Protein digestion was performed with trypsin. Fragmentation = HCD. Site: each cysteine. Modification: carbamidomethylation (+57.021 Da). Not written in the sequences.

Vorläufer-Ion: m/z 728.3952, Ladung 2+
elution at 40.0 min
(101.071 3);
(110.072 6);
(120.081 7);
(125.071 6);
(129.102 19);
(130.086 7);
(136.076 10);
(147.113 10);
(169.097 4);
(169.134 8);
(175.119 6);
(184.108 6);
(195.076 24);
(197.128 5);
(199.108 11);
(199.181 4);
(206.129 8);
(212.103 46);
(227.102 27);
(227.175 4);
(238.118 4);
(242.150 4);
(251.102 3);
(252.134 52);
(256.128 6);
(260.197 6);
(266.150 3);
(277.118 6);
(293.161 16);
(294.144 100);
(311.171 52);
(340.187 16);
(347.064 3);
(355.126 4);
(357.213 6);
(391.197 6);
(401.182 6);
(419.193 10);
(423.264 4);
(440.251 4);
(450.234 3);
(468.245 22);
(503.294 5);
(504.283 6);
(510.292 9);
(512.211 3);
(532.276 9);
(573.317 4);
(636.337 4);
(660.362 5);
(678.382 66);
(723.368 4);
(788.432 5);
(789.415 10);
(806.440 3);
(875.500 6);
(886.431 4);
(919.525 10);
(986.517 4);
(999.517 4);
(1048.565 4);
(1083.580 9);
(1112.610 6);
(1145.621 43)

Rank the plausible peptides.
NPVPELQPASYLK (confidence 0.99)

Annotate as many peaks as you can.
mz,ion
147.11,y(1)+
260.20,y(2)+
423.26,y(3)+
510.29,y(4)+
678.38,y(6)+
806.44,y(7)+
919.53,y(8)+
1048.57,y(9)+
1145.62,y(10)+
573.32,y(10)++
212.10,b(2)+
311.17,b(3)+
129.10,y(1)-H2O+
130.09,y(1)-NH3+
788.43,y(7)-H2O+
789.42,y(7)-NH3+
195.08,b(2)-NH3+
293.16,b(3)-H2O+
294.14,b(3)-NH3+
391.20,b(4)-NH3+
184.11,a(2)+
169.10,int(PA)
169.13,int(PV-CO)
197.13,int(PV)
199.11,int(PE-CO)
227.10,int(PE)
238.12,int(PAS-H2O)
242.15,int(LQ)
251.10,int(SY)
256.13,int(PAS)
340.19,int(PEL)
419.19,int(PASY)
468.25,int(PELQ)
532.28,int(PASYL)
636.34,int(PELQPA)
101.07,imm. Q
136.08,imm. Y